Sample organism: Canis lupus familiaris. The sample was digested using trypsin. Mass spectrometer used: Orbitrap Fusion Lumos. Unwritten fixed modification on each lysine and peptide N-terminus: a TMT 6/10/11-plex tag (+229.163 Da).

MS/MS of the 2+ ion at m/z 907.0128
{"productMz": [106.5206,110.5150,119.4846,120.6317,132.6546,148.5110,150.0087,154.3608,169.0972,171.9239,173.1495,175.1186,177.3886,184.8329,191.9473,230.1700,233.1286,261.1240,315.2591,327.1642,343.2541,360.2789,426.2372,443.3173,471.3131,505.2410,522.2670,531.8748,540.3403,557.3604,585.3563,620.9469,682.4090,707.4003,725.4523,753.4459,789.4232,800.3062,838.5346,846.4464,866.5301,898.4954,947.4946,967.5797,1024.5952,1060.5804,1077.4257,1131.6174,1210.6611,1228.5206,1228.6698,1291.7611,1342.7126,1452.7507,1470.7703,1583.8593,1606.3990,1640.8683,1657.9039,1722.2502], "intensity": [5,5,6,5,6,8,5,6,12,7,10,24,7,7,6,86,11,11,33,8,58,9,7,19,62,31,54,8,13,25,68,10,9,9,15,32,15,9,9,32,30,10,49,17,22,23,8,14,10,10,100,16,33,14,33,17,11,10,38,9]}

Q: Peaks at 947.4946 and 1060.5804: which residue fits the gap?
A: The interval measures 113.0858 and matches leucine or isoleucine (L/I), residue mass 113.0841.

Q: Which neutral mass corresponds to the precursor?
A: Using (m/z − 1.00728) × 2, the mass is 1812.011 Da.

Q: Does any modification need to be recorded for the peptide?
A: The answer is no.

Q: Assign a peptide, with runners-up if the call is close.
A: LQNPAITGPAVPYSR [99%]

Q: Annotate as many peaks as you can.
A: y12 (1228.67), tag ion (230.17), b3 (585.36), b2 (471.31), b1 (343.25), y4 (522.27), y9 (947.49), y14 (1470.77), a1 (315.26), y13 (1342.71), b5 (753.45), y8 (846.45), y4-NH3 (505.24), b6 (866.53), a3 (557.36), y1 (175.12), y10 (1060.58), b8 (1024.60), a2 (443.32), b7 (967.58), b11 (1291.76), y7 (789.42), a5 (725.45), y11 (1131.62), y14-H2O (1452.75), int PA (169.10), int PY (261.12), int PY-CO (233.13), y12-H2O (1210.66), prec-NH3++ (898.50), a6 (838.53), b4 (682.41), int TGPA (327.16)

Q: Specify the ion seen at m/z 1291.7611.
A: The identity of the m/z 1291.7611 peak is b11: the first 11 residues (LQNPAITGPAV), charge 1+.